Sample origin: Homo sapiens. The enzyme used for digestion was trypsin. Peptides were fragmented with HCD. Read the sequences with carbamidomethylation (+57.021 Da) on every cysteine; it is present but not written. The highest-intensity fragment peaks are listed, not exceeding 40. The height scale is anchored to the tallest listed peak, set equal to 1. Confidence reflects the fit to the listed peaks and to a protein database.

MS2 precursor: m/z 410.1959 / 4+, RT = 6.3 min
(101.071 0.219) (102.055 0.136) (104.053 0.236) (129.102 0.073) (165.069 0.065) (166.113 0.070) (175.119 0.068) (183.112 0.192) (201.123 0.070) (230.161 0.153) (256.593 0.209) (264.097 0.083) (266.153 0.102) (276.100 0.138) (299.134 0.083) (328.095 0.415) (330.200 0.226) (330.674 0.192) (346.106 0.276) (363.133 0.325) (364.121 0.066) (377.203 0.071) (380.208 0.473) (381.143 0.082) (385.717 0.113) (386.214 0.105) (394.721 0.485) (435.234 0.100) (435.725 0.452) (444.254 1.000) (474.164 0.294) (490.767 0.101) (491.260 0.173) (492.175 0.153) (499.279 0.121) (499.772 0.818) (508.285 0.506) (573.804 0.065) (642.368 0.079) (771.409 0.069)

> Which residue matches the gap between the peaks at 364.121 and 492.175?
Observed 128.054, residue mass 128.059, matched to glutamine (Q).

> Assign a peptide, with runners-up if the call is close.
ESM(+15.99)QMQVEAERRK, probability 0.90

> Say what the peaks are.
101.071: Imm-Q, 102.055: a1, 104.053: Imm-M, 129.102: y1-H2O, 230.161: y3^2+, 276.100: int. M(+15.99)Q, 330.200: y5^2+, 346.106: b3-H2O, 363.133: int. SM(+15.99)Q, 364.121: b3, 385.717: y6-H2O^2+, 394.721: y6^2+, 444.254: y7^2+, 474.164: b4-H2O, 492.175: b4, 499.279: y8-H2O^2+, 499.772: y8-NH3^2+, 508.285: y8^2+, 573.804: y9^2+, 642.368: y5-NH3, 771.409: y6-NH3

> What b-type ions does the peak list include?
b3 and b4.

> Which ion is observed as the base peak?
m/z 444.254 is identified as y7^2+, representing the last 7 residues (VEAERRK), charge 2+.

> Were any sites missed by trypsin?
n = 2; after R11 and R12.